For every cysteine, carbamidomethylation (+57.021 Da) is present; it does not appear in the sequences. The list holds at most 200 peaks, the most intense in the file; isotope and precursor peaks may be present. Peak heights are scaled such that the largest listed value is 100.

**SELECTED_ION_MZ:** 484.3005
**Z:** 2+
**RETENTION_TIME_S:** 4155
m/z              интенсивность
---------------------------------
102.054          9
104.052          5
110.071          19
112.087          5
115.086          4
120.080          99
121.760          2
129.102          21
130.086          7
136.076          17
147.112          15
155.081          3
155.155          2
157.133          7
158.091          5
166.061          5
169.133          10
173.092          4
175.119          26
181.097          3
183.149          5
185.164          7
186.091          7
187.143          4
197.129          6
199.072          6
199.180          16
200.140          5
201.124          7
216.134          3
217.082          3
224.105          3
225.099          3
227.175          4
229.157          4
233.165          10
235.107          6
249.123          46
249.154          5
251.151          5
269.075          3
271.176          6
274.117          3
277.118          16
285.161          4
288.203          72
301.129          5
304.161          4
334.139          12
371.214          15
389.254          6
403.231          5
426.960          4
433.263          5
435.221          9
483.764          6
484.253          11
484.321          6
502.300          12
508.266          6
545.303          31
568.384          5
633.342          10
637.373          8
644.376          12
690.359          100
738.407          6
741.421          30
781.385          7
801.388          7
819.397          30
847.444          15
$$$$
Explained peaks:
102.05: imm(E)
112.09: imm(R-NH3)
158.09: y1-NH3
175.12: y1
199.18: a2
227.18: b2
304.16: y2
371.21: y6++
545.30: y4
644.38: y5
741.42: y6
Peptide call: LIPVLQER
Conf.: highly likely
PTMs: none
Molecular formula: C44H78N12O12
Calculated mass: 966.5862 Da
Precursor mass error: +0.2 ppm
Share of listed intensity explained: 17%
Cleavages seen: 5 of 7
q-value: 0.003
Source protein: D-2-hydroxyglutarate dehydrogenase, mitochondrial (g.32514, A0A1B6H1T9)
Observed mass: 966.586 Da
Stretches of unproven order: L5-Q6

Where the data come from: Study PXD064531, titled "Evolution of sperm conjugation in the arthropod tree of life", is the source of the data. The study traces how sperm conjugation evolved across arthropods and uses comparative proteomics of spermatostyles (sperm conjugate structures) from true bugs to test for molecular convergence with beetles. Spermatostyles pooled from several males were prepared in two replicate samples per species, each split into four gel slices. Experimental condition: organism: Cuerna striata; material: spermatostyles (pooled from several males); extract: SDS-PAGE gel slice, in-gel tryptic digest; fraction: gel slice 3. Proteolysis: trypsin. Run on Orbitrap Fusion Lumos.